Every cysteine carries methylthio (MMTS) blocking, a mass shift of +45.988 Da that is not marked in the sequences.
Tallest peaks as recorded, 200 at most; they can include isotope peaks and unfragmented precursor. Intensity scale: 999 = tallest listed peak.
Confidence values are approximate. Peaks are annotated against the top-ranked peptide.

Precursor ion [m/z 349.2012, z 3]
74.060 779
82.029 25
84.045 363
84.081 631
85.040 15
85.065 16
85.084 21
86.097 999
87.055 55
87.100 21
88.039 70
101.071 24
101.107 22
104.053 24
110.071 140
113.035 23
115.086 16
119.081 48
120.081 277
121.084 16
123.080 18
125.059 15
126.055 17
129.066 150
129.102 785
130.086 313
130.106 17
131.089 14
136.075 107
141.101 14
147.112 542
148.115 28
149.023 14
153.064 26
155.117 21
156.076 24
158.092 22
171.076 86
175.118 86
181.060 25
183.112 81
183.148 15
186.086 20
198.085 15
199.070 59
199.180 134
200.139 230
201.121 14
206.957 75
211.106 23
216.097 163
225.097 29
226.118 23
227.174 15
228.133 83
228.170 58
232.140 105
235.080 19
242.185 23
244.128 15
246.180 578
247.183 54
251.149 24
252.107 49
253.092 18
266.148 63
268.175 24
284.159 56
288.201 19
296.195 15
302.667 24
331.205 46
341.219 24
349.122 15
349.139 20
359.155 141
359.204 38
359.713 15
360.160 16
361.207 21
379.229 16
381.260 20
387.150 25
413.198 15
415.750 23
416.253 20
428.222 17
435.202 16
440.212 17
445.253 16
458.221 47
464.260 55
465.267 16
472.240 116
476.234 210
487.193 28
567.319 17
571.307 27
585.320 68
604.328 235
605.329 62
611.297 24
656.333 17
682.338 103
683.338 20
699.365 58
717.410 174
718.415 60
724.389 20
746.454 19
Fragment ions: y1 +K (147.112); y1^2 (74.060); y2 +V (246.180); y3 +D (361.207); y4 +D (476.234); y5 +K (604.328); y5^2 (302.667); y6 +L (717.410); y7^2 +L (415.750); b2 +TN (216.097); y1-18 (129.102); y1-17 (130.086); y2-18 (228.170); y4-18 (458.221); y8-17^2 (464.260); b2-18 (198.085); b2-17 (199.070); internal-LL-28 (199.180); internal-NL-28 (200.139); internal-LL (227.174); internal-NL (228.133); internal-LK (242.185); internal-KD (244.128); internal-NLL (341.219); internal-KDD (359.155); internal-LKDD (472.240); immonium K-17 (84.081); immonium L/I (86.097); immonium N (87.055); immonium D (88.039); immonium K (101.107); immonium K-17 M+1 (85.084); immonium L/I M+1 (87.100); y1-18 M+1 (130.106); y1-17 M+1 (131.089); y1 M+1 (148.115); y2 M+1 (247.183); internal-KDD M+1 (360.160); y7^2 M+1 (416.253); y5 M+1 (605.329); y6 M+1 (718.415)
Peptide: TNLLKDDVK (0.99)
Elemental formula: C45H80N12O16
Theoretical neutral mass: 1044.5815 Da
Backbone bonds with an ion: 7 of 8
From protein: RNA cytidine acetyltransferase (KRE33, P53914)
Protein positions: 690-698
Taxon: Saccharomyces cerevisiae

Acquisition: Biological source: Saccharomyces cerevisiae. Peptides were produced with trypsin as the protease. The peptides were measured on Q Exactive.